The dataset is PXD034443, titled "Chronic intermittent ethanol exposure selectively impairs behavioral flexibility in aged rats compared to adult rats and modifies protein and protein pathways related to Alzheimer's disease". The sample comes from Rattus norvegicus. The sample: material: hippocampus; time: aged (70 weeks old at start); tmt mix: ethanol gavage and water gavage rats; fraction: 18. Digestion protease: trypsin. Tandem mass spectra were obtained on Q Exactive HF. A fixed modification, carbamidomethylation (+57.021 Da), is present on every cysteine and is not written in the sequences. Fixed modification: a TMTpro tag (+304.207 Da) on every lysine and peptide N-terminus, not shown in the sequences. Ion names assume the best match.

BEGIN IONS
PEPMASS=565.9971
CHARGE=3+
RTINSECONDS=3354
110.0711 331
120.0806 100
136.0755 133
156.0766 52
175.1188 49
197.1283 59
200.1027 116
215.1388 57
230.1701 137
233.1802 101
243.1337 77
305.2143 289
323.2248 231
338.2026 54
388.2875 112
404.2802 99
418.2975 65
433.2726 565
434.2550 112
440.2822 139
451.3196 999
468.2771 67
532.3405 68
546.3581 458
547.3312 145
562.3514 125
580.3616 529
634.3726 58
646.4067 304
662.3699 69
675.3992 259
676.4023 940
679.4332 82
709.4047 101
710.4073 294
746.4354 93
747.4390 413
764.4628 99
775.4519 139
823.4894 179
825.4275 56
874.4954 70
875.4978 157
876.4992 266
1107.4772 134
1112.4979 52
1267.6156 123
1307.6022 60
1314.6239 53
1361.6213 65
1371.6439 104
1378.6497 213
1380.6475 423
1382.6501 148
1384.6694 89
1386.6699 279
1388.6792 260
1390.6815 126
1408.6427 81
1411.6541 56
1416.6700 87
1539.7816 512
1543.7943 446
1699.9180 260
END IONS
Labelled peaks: cleaved tag 305.21 | b1 433.27 | y1 451.32 | b2 546.36 | y2-H2O 562.35 | y2 580.36 | b3 675.40 | y3 709.40 | b4 746.44 | b5 874.50
Sequence: QLEAQLEEK - secure, 99%
PTMs: only the fixed ones; Precursor mass error: -0.3 ppm; Bond coverage: 8 of 8; Precursor neutral mass: 1694.969 Da; Order not fixed by the main ion series: none